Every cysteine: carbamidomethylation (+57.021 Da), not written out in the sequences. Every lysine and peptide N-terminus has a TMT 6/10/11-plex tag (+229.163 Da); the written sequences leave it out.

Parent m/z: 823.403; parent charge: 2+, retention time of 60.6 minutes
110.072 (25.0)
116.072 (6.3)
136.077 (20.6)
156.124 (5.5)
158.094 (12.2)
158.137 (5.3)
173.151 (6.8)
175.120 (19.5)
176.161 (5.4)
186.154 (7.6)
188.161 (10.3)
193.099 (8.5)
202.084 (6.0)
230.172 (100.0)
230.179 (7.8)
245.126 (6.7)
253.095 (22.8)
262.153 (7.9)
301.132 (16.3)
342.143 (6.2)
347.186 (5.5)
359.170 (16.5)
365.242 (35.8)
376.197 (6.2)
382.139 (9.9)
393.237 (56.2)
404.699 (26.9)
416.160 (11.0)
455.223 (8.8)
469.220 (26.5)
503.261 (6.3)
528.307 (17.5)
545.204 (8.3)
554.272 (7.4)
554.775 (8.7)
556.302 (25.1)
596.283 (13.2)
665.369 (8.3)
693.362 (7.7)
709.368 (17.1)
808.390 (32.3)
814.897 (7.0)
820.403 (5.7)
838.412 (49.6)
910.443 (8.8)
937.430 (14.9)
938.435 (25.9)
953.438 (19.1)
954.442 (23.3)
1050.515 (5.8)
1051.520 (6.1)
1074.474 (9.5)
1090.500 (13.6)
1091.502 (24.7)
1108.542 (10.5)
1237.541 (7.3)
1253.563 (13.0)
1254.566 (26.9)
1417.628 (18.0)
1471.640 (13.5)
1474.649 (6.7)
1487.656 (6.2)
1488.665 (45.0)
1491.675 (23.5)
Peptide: YYHDEIGYNSR
Conf.: 0.99
Modified residues: only the fixed ones
Chemical formula: C71[13C]4H105N18[15N]O23
Intensity explained: 64%
Bond coverage: 10 of 10
Protein match: Glutamine--scyllo-inositol transaminase (Dhaf_4493, B8FWJ6)
Position in protein: 220-230
Neutral mass: 1644.791 Da
Order not shown by the fragments: none
Fragment ions: 175.120 = y1 +R, 262.153 = y2 +S, 376.197 = y3 +N, 596.283 = y5 +GY, 709.368 = y6 +I, 838.412 = y7 +E, 953.438 = y8 +D, 1090.500 = y9 +H, 1253.563 = y10 +Y, 393.237 = b1 +Y, 556.302 = b2 +Y, 693.362 = b3 +H, 808.390 = b4 +D, 937.430 = b5 +E, 469.220 = b5++, 1050.515 = b6 +I, 554.272 = b7++ +G, 158.094 = y1-NH3, 245.126 = y2-NH3, 359.170 = y3-NH3, 820.403 = y7-H2O, 365.242 = a1, 528.307 = a2, 665.369 = a3, 202.084 = internal-NS, 253.095 = internal-HD, 301.132 = internal-YH, 382.139 = internal-HDE, 416.160 = internal-YHD, 545.204 = internal-YHDE, 110.072 = imm(H), 136.077 = imm(Y), 230.172 = tag ion, 554.775 = b7++ 13C, 1051.520 = b6 13C

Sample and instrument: The sample was obtained from Desulfitobacterium hafniense DCB-2. Recorded for this sample: strain: DCB-2; material: cells; extract: OFF-Gel peptide fraction; fraction: 05. The proteins had been digested by trypsin. Data were collected with HCD fragmentation on Orbitrap Fusion Lumos.